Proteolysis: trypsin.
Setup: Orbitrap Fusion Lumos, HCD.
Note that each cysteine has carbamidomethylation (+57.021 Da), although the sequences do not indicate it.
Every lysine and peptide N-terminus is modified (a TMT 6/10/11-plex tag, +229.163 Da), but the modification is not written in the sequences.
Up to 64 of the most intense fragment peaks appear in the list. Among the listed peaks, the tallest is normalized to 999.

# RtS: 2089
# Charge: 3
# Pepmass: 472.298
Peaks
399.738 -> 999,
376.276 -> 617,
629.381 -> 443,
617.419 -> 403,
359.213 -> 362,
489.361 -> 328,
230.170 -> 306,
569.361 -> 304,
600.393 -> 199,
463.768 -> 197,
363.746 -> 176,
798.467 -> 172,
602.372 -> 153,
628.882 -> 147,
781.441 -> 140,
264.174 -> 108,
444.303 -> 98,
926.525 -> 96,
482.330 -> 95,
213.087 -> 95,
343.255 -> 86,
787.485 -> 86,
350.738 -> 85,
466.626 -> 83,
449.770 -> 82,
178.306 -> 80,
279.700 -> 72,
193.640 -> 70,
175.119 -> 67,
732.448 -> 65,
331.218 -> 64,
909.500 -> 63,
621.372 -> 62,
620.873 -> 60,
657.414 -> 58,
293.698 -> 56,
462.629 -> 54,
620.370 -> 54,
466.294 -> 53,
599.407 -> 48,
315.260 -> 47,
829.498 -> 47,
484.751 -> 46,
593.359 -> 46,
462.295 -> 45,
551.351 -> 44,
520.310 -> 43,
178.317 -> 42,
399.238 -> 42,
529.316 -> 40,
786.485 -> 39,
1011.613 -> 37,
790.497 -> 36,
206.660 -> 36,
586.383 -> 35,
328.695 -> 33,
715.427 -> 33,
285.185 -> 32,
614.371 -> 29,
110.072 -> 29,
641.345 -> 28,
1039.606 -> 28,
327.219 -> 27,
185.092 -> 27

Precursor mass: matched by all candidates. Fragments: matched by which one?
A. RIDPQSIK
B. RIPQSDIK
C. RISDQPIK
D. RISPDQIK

(D)
How many b and y ions match? 8 for A, 7 for B, 10 for C and 14 for D.

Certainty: very high, 99%
Fragment matches:
- b5++, 399.738
- y1, 376.276
- y3, 617.419
- y2, 489.361
- whole tag, 230.170
- b3-NH3, 569.361
- y3-NH3, 600.393
- b6++, 463.768
- b5, 798.467
- b5-NH3, 781.441
- b6, 926.525
- b2-NH3, 482.330
- int(PD), 213.087
- p-NH3+++, 466.626
- b1++, 193.640
- y4, 732.448
- b6-NH3, 909.500
- b3++, 293.698
- p-H2O+++, 466.294
- y3-H2O, 599.407
- y5, 829.498
- b7++, 520.310
- y7-H2O, 1011.613
- b3, 586.383
- y4-NH3, 715.427
- b3-NH3++, 285.185
- b7, 1039.606
- int(SP), 185.092